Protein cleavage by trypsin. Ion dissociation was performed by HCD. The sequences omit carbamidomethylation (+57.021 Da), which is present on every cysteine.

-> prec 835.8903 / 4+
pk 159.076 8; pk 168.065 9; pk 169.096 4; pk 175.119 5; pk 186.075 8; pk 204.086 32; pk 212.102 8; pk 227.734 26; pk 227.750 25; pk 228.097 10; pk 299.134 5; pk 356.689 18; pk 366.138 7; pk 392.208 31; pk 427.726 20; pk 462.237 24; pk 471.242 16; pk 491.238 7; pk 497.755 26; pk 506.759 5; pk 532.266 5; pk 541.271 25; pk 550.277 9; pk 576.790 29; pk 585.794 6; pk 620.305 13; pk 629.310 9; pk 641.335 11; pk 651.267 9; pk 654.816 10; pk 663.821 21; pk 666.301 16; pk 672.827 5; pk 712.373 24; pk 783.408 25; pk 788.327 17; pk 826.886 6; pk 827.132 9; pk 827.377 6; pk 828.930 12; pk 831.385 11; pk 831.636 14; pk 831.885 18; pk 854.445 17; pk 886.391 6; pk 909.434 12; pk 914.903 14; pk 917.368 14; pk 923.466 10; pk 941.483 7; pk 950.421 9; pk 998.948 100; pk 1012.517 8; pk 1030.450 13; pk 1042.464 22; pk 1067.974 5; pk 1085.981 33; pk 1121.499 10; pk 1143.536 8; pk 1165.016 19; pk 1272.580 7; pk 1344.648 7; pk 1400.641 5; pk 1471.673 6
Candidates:
1) RPAASSAAAASASASSPAGGGGEAQELLEHCGVCR, 99%
Calculated monoisotopic mass: 3339.5320 Da | Precursor mass error: +0.0 ppm | Explained intensity: 79% | Bonds covered: 23 of 34 | Measured neutral mass: 3339.532 Da | Order not fixed by the main ion series: R1-A7, G20-E23, G32-C34
Assignments: 175.12 is y1, 491.24 is y4, 651.27 is y5, 788.33 is y6, 917.37 is y7, 1030.45 is y8, 1143.54 is y9, 1272.58 is y10, 1400.64 is y11, 1471.67 is y12, 886.39 is y16²⁺, 914.90 is y17²⁺, 950.42 is y18²⁺, 998.95 is y19²⁺, 666.30 is y19³⁺, 1042.46 is y20²⁺, 1085.98 is y21²⁺, 1121.50 is y22²⁺, 1165.02 is y23²⁺, 641.34 is b7, 712.37 is b8, 356.69 is b8²⁺, 783.41 is b9, 392.21 is b9²⁺, 854.45 is b10, 427.73 is b10²⁺, 941.48 is b11, 471.24 is b11²⁺, 1012.52 is b12, 506.76 is b12²⁺, 550.28 is b13²⁺, 585.79 is b14²⁺, 629.31 is b15²⁺, 1344.65 is b16, 672.83 is b16²⁺, 923.47 is b11-H2O, 462.24 is b11-H2O²⁺, 497.76 is b12-H2O²⁺, 541.27 is b13-H2O²⁺, 576.79 is b14-H2O²⁺, 620.31 is b15-H2O²⁺, 663.82 is b16-H2O²⁺, 831.39 is precursor-H2O⁴⁺, 831.64 is precursor-NH3⁴⁺, 159.08 is int. AS, 169.10 is int. PA, 831.89 is precursor-NH3⁴⁺ isotope